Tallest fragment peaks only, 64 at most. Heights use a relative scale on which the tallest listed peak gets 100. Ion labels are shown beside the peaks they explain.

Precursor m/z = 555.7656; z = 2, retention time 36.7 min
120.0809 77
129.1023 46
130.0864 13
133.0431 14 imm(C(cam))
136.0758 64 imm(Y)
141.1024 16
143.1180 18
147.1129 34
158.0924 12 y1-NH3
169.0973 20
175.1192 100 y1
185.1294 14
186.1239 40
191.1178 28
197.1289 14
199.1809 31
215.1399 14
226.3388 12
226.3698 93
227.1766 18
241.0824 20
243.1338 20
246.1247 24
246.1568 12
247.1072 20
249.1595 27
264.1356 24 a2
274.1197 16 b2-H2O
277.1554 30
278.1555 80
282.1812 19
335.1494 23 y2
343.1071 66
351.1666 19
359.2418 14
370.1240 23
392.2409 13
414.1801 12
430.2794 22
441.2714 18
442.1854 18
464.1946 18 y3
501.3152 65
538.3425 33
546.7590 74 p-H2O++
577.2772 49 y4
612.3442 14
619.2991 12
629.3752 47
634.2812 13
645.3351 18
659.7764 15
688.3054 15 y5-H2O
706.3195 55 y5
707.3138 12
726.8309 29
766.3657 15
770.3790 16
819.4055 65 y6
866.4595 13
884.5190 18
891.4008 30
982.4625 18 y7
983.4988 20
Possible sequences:
- QYLELEC[Carbamidomethyl]R: 99%
Molecular formula: C47H75N13O16S | Calculated monoisotopic mass: 1109.5175 Da | Mass error: -0.8 ppm | Share of listed intensity explained: 29% | Backbone bonds with an ion: 7 of 7 | Precursor neutral mass: 1109.517 Da | Order taken from the database: none

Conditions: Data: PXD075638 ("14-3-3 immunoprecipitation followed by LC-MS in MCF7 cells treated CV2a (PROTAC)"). The analysed material came from Homo sapiens. Conditions of this sample: strain: MCF7; material: cells; extract: pan-14-3-3 immunoprecipitation. The enzyme used for digestion was trypsin. Spectra were acquired by HCD fragmentation; the instrument was Orbitrap Exploris 480.